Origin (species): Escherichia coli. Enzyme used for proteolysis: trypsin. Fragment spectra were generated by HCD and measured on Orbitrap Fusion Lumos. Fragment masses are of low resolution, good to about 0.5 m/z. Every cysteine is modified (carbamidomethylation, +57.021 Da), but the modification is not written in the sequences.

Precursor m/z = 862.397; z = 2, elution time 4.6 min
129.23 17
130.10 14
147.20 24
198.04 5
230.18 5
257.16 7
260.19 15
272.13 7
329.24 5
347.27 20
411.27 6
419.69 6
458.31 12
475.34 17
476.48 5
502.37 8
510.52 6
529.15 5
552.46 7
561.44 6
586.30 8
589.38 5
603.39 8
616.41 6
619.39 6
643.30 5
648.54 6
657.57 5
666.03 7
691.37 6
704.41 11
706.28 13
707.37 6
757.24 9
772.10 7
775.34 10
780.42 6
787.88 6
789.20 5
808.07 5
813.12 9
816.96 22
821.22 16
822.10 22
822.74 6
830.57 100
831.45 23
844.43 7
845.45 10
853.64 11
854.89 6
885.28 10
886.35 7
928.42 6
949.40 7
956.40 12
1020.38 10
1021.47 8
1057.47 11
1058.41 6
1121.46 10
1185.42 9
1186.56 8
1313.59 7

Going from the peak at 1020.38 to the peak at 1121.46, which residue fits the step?
For a gap of 101.08, the match is threonine (T), with residue mass 101.05.

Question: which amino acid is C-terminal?
K (lysine).

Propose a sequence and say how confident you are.
M(ox)RECNNQATQQSLK
Confidence in the match: near certain, 99%

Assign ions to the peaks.
- y(1), 147.20
- y(2), 260.19
- y(3), 347.27
- y(4), 475.34
- y(5), 603.39
- y(6), 704.41
- y(7), 775.34
- b(6), 821.22
- b(7), 949.40
- b(8), 1020.38
- b(9), 1121.46
- y(3)-H2O, 329.24
- y(4)-NH3, 458.31
- y(5)-NH3, 586.30
- parent-H2O²⁺, 853.64
- y(4) M+1, 476.48